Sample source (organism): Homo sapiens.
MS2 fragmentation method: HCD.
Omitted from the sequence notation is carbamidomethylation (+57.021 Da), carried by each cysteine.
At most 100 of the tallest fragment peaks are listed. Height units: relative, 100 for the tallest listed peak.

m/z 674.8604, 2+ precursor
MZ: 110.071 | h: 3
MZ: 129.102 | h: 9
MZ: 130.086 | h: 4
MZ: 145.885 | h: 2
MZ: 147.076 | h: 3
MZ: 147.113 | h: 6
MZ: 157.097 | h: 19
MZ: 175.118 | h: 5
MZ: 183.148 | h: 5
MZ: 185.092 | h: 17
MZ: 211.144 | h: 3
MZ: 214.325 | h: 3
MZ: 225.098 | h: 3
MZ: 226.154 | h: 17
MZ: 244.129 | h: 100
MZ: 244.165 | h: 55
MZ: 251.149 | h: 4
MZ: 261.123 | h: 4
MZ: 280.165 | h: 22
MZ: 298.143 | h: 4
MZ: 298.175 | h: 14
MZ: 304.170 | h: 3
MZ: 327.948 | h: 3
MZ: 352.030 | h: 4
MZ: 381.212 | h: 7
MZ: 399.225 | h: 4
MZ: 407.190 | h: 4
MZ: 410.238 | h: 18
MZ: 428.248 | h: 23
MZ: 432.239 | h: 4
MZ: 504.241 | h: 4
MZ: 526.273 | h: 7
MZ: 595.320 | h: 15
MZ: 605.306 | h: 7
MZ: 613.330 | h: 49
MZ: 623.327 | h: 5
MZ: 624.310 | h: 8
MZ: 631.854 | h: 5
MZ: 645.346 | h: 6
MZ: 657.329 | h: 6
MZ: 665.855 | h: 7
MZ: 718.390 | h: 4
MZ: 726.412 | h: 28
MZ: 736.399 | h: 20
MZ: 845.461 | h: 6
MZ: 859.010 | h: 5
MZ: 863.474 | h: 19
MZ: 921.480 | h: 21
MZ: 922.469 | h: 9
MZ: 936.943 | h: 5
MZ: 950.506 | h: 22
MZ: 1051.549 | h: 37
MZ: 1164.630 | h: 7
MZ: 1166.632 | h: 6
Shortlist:
1) SPITSHLGQPSPK, probability 0.99
PTMs: none; Calculated mass: 1347.7147 Da; Intensity explained: 71%; Backbone bonds with an ion: 9 of 12; Protein: Ectodysplasin-A (EDA, Q92838); Taxon: Homo sapiens; Observed mass: 1347.706 Da; Order not fixed by the main ion series: S1-P2, G8-Q9, P10-S11
What each peak is: y2+ at 244.17 | y6+ at 613.33 | y10+ at 1051.55 | y7+ at 726.41 | y4+ at 428.25 | b3-H2O+ at 280.17 | y9+ at 950.51 | b9+ at 921.48 | b7+ at 736.40 | y8+ at 863.47 | a2+ at 157.10 | y4-H2O+ at 410.24 | y2-H2O+ at 226.15 | b2+ at 185.09 | y6-H2O+ at 595.32 | b3+ at 298.18 | y1-H2O+ at 129.10 | b6-H2O+ at 605.31 | y11+ at 1164.63 | b4-H2O+ at 381.21 | y10++ at 526.27 | precursor-H2O++ at 665.86 | y1+ at 147.11 | y8-H2O+ at 845.46 | internal-PI-CO at 183.15 | b7-H2O+ at 718.39 | y8++ at 432.24 | b4+ at 399.23 | internal-HL at 251.15 | y1-NH3+ at 130.09 | imm(H) at 110.07 | internal-PI at 211.14 | internal-SH at 225.10